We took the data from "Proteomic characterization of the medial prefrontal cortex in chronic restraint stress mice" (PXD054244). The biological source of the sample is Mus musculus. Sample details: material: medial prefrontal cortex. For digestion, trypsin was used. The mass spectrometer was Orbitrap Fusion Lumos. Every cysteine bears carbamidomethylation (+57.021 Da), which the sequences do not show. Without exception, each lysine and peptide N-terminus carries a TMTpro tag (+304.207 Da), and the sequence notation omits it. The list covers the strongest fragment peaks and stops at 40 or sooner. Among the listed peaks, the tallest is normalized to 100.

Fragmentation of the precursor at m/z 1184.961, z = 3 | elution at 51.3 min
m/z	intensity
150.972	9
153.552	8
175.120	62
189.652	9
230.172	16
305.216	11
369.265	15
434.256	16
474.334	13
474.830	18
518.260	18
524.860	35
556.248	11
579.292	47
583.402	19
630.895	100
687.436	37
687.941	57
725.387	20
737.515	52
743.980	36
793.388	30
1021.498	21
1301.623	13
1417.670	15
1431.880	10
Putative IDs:
* KPITPDLLMTPSDQGDVDLDVDFAADR (prob. 0.90)
Modifications: only the fixed ones
Elemental formula: C143[13C]14H252N34[15N]4O52S
Explained intensity: 74%
Protein: Sodium-dependent proline transporter (Slc6a7, Q6PGE7)
Protein positions: 11-37
Measured neutral mass: 3551.861 Da
Stretches of unproven order: P2-I3, P5-D6, M9-D18, L19-D20, V21-D22, F23-D26
Interpreted peaks:
150.972	9	unassigned
153.552	8	unassigned
175.120	62	y1+
189.652	9	unassigned
230.172	16	unassigned
305.216	11	cleaved tag
369.265	15	b1++
434.256	16	unassigned
474.334	13	b3++
474.830	18	unassigned
518.260	18	unassigned
524.860	35	b4++
556.248	11	unassigned
579.292	47	y5+
583.402	19	unassigned
630.895	100	b6++
687.436	37	b7++
687.941	57	b7++ isotope
725.387	20	unassigned
737.515	52	b1+
743.980	36	b8++
793.388	30	y7+
1021.498	21	y9+
1301.623	13	unassigned
1417.670	15	unassigned
1431.880	10	unassigned